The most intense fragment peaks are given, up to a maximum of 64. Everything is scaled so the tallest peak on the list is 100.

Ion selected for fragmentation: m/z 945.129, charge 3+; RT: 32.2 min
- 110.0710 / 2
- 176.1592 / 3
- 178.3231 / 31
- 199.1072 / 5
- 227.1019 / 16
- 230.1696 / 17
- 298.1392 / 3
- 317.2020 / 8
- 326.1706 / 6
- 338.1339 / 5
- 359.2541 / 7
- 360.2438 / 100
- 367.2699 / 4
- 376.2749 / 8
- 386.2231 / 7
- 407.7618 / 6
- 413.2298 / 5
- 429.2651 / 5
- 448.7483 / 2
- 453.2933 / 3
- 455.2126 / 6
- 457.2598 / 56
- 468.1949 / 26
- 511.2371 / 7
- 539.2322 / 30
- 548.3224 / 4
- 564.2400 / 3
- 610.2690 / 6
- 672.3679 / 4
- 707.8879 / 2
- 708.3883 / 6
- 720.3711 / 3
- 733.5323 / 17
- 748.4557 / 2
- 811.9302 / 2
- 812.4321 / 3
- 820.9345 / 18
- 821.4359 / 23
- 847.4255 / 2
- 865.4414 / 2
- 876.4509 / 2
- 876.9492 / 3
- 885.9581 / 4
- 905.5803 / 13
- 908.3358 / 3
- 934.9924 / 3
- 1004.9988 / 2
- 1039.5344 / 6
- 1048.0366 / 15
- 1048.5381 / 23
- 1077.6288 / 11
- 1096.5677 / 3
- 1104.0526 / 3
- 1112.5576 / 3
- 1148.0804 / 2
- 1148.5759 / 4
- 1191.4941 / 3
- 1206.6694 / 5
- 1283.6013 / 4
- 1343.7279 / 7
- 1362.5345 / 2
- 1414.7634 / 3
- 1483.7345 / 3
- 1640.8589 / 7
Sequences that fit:
  [+229.1629]-SC[+47.9847]AAEPEVEPEAHEGDGDK[+229.1629]K[+229.1629] (strong, 90%)
Modifications: a TMT 6/10/11-plex tag on the N-terminus, trioxidation on C2, a TMT 6/10/11-plex tag on K19 and a TMT 6/10/11-plex tag on K20
Formula: C109[13C]12H192N27[15N]3O45S
Intensity explained: 51%
Bond coverage: 14 of 19
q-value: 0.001
From protein: Hepatoma-derived growth factor (Hdgf, P51859)
Assignments: 110.07 -> H immonium; 230.17 -> intact tag; 298.14 -> int. AEP; 317.20 -> b1; 326.17 -> int. PEV; 367.27 -> y2^2; 376.27 -> y1; 453.29 -> y4^2; 455.21 -> int. EPEV; 468.19 -> b2; 511.24 -> a3; 539.23 -> b3; 564.24 -> int. PEAHE; 610.27 -> b4; 672.37 -> y8^2; 707.89 -> y9^2; 733.53 -> y2; 811.93 -> y11-H2O^2; 812.43 -> y11-H2O^2 isotope; 820.93 -> y11^2; 821.44 -> y11^2 isotope; 876.45 -> y12-H2O^2; 876.95 -> y12-NH3^2; 905.58 -> y4; 934.99 -> y13^2; 1048.04 -> y15^2; 1048.54 -> y15^2 isotope; 1077.63 -> y6; 1104.05 -> y16-NH3^2; 1112.56 -> y16^2; 1148.08 -> y17^2; 1148.58 -> y17^2 isotope; 1206.67 -> y7; 1343.73 -> y8; 1414.76 -> y9; 1640.86 -> y11

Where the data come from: The sample was sourced from Mus musculus. Recorded for this sample: strain: C57BL/6J; material: quadriceps muscle; extract: TiO2 phosphopeptide enrichment (acetyl-lysine flow-through); sex: female; mixed groups: young, aged, aged + Corylin, pooled reference. The digestion used trypsin. The peptides were measured on Orbitrap Fusion Lumos.